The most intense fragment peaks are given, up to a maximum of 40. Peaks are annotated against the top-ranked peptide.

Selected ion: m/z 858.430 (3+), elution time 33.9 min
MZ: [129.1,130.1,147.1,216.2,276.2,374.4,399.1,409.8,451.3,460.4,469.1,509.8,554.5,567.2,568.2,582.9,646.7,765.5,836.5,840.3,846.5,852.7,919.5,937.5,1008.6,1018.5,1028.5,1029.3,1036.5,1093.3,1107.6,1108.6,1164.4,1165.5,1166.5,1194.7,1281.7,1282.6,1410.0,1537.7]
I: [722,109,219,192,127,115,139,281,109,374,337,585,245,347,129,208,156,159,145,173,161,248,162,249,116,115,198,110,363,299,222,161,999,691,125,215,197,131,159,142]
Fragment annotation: 129.1 (a1 or y1-H2O) | 147.1 (y1) | 276.2 (y2) | 374.4 (b7-H2O²⁺) | 399.1 (b3) | 460.4 (b9-H2O²⁺ or y12³⁺) | 469.1 (b9²⁺) | 554.5 (b11²⁺) | 567.2 (b5) | 568.2 (b5 iso1) | 582.9 (y10²⁺) | 646.7 (y11²⁺) | 765.5 (b7) | 836.5 (b8) | 852.7 (prec-H2O³⁺) | 919.5 (b9-H2O) | 937.5 (b9) | 1008.6 (a10) | 1018.5 (b10-H2O) | 1028.5 (b20²⁺) | 1036.5 (b10) | 1093.3 (b21²⁺) | 1107.6 (b11) | 1108.6 (b11 iso1) | 1164.4 (y10) | 1165.5 (y10 iso1) | 1194.7 (b12) | 1281.7 (b13) | 1282.6 (b13 iso1) | 1537.7 (y14)
Assignment: REIPAPTATVASSKPSMSEDELEK
Conf.: 99%
Formula: C108H181N29O41S; Bond coverage: 14 of 23; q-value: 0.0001

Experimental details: The sample material stems from Xenopus laevis. Experimental condition: material: egg extract; extract: biotinylated H3.3 N-terminal tail peptide pull-down, streptavidin beads. The digestion used trypsin. Mass spectrometer: Orbitrap Fusion. Fragmentation method: HCD. Fragment masses are of low resolution, good to about 0.5 m/z.